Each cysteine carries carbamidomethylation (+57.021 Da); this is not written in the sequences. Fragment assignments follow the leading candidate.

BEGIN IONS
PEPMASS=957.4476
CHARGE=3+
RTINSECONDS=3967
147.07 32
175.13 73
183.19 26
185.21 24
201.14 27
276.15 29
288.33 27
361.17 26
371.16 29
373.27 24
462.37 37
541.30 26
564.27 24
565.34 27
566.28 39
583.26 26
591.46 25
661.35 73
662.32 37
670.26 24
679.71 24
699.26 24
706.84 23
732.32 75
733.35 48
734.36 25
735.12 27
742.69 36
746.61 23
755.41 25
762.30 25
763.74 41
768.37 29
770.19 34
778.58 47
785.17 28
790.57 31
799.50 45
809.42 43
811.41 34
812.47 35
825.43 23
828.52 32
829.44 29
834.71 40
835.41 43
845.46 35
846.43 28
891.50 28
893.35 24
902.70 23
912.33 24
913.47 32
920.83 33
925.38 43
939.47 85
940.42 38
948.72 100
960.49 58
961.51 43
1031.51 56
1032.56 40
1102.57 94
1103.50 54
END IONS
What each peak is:
y1	175.13
y3	361.17
y4	462.37
y6	661.35
y7	732.32
y8	845.46
y9	960.49
y10	1031.51
y11	1102.57
b2	185.21
b10++	591.46
b13++	763.74
b14++	799.50
b15++	834.71
b6-NH3	699.26
b7-H2O	811.41
y6 iso1	662.32
y9 iso1	961.51
y10 iso1	1032.56
y11 iso1	1103.50
Candidate: LAQM(ox)QQLSHQDDDAAVAADLAAQTGER via the M+1 peak
Reliability: weak, 45%
Alternatives: LAQM(ox)QQLSHQDDDAAVAADLAAQ(deam)TGER, very weak, 25%; LAQM(ox)QQLSHQ(deam)DDDAAVAADLAAQTGER, very weak, 10%
Neutral mass: 2869.321 Da (M+1 peak)

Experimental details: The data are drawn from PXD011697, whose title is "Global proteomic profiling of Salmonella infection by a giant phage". The analysed material came from Salmonella phage SPN3US. Experimental condition: material: cells; medium: M9CA medium with glucose. Proteins were subjected to digestion with trypsin. For these measurements the instrument was Orbitrap Fusion Lumos. Fragment m/z values are accurate only to about 0.5.